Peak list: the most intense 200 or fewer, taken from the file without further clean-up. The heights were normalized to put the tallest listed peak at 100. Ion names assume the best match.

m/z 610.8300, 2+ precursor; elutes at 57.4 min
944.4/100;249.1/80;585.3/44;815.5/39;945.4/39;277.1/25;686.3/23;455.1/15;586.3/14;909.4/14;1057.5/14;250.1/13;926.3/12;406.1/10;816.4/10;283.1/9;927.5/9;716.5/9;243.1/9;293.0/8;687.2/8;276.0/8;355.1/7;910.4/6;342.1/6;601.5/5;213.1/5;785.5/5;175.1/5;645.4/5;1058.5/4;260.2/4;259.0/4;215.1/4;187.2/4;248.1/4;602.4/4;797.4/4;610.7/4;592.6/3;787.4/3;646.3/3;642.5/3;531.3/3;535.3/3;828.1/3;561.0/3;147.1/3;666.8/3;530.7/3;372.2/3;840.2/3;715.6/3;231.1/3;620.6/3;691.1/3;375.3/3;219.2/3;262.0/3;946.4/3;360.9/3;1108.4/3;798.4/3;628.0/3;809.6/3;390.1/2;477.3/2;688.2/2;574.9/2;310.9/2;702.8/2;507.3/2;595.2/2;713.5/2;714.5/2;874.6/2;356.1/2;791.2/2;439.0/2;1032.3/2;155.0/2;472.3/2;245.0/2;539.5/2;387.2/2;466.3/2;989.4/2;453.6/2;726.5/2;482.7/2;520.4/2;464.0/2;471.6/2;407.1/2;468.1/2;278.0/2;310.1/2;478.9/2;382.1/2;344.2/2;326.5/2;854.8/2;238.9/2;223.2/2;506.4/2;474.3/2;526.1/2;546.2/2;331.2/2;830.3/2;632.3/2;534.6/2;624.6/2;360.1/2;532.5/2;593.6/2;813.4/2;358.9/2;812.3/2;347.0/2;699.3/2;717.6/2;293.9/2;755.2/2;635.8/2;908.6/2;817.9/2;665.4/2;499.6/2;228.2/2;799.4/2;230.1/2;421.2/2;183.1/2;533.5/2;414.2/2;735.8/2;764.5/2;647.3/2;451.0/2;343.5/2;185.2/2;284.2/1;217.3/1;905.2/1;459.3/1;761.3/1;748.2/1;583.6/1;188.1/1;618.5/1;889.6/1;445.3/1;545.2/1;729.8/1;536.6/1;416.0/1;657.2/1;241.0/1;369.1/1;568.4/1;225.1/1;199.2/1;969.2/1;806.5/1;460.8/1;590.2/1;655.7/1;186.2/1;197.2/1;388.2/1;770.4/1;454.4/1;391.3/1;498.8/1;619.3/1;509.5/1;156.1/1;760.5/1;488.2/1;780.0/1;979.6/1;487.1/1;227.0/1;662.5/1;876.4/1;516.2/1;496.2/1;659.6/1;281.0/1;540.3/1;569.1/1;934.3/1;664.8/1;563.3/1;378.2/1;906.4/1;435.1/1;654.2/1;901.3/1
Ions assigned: y1 (175.1) | a2 (249.1) | y2 (276.0) | b2 (277.1) | y5²⁺ (293.0) | y3 (375.3) | b3 (406.1) | b3 M+1 (407.1) | b4 (535.3) | y5 (585.3) | y5 M+1 (586.3) | y6 (686.3) | y6 M+1 (687.2) | y7-H2O (797.4) | y7 (815.5) | y7 M+1 (816.4) | y8 (944.4) | y9 (1057.5) | y9 M+1 (1058.5)
Putative peptide: YLEETPLVTR, almost certain, 99%
Elemental formula: C55H89N13O18
Calculated monoisotopic mass: 1219.6449 Da
Precursor error: +0.5 ppm
Matched intensity: 45%
Protein's organism: Filifactor alocis
Precursor neutral mass: 1219.645 Da
Order not fixed by the main ion series: P6-L7

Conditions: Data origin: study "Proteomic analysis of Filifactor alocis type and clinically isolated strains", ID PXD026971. Organism(s): Filifactor alocis. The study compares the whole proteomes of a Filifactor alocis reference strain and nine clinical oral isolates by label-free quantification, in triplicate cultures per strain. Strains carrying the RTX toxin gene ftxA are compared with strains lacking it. Sample conditions: material: cells; medium: fastidious anaerobe agar; time: 3 days; extract: tryptic digest (PreOmics iST). The digest was prepared with trypsin. Instrument used: Orbitrap Fusion. Fragmentation used: HCD. Fragment masses are of low resolution, good to about 0.5 m/z.